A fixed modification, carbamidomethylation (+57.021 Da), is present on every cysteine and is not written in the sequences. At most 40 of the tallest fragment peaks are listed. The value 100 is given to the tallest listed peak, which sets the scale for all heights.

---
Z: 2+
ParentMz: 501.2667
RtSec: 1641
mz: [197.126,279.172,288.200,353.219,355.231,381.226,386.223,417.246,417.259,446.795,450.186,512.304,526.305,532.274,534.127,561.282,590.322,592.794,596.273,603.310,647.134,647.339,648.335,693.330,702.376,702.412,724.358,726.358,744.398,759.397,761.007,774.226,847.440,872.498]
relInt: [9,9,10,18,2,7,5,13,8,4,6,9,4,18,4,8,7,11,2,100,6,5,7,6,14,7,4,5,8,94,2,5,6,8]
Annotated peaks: 288.200 [y2], 417.246 [y3], 532.274 [y4], 603.310 [y5], 702.376 [y6], 759.397 [y7], 872.498 [y8]
Proposed peptide: ELGVADELR (almost certain, 99%)
Elemental formula: C42H72N12O16 | Explained intensity: 59% | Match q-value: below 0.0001 | Protein: Transcription termination/antitermination protein NusA (nusA, Q57AA2) | Observed mass: 1000.519 Da | Order taken from the database: L8-R9

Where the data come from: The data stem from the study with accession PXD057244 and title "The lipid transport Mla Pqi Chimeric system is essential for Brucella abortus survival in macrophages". Organism: Brucella abortus. Recorded for this sample: material: cell lysate; extract: Strep-tag affinity pull-down of MpcA (MagStrep XT beads). The protease used was trypsin. Instrument: timsTOF Pro.